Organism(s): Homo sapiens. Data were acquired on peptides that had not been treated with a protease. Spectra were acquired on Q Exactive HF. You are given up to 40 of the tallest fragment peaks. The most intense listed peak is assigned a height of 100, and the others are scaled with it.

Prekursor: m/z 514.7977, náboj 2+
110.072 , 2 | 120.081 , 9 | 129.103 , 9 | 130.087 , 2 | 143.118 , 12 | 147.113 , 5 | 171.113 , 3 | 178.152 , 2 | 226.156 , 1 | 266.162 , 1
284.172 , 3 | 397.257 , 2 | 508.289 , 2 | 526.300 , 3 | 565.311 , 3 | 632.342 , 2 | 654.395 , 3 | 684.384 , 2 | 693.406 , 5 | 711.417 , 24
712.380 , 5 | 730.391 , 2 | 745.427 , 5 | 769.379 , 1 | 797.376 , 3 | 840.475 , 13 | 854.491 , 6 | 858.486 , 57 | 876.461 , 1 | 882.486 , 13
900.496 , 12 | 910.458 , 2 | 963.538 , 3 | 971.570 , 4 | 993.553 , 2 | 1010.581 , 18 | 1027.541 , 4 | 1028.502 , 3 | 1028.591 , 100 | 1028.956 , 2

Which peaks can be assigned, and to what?
147.113 → y1 +K
284.172 → y2 +H
397.257 → y3 +L
526.300 → y4 +E
654.395 → y5 +K
711.417 → y6 +G
858.486 → y7 +F
971.570 → y8 +L
171.113 → b2 +GL
632.342 → b6
745.427 → b7 +L
882.486 → b8 +H
129.103 → y1-H2O
130.087 → y1-NH3
266.162 → y2-H2O
508.289 → y4-H2O
693.406 → y6-H2O
840.475 → y7-H2O
143.118 → a2
854.491 → a8
1028.591 → precursor
110.072 → immonium H
120.081 → immonium F

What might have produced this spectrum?
1. GLFGKELHK | 0.99

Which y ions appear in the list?
y1, y2, y3, y4, y5, y6, y7 and y8.